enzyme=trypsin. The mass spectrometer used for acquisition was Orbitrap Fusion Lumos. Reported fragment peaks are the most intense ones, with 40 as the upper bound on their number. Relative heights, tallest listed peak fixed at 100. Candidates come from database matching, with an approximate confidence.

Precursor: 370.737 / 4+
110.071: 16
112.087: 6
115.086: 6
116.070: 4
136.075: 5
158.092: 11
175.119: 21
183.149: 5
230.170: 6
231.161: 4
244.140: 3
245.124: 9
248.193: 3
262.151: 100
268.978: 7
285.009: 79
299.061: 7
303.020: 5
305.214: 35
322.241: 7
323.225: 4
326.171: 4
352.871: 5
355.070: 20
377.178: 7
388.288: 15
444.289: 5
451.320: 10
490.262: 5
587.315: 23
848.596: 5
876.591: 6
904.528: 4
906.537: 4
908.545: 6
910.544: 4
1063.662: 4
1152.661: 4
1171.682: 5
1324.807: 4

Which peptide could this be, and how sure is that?
(+304.21)-RK(+304.21)PLDSR
Certainty: very high

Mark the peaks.
  112.087 imm R-17
  158.092 y1-17
  175.119 y1
  231.161 b1^2+
  244.140 y2-18
  245.124 y2-17
  262.151 y2
  305.214 intact tag
  326.171 int. PLD
  377.178 y3
  490.262 y4
  587.315 y5
  876.591 b2-17

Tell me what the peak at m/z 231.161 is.
The peak at m/z 231.161 is b1^2+: the first residue (R), charge 2+.

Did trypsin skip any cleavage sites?
The enzyme failed to cut after R1, giving a count of 1.

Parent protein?
Nucleus accumbens-associated protein 1 (Nacc1, Q7TSZ8), residues 415 to 421; it is shared, with other genes numbering 1.

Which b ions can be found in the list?
b1.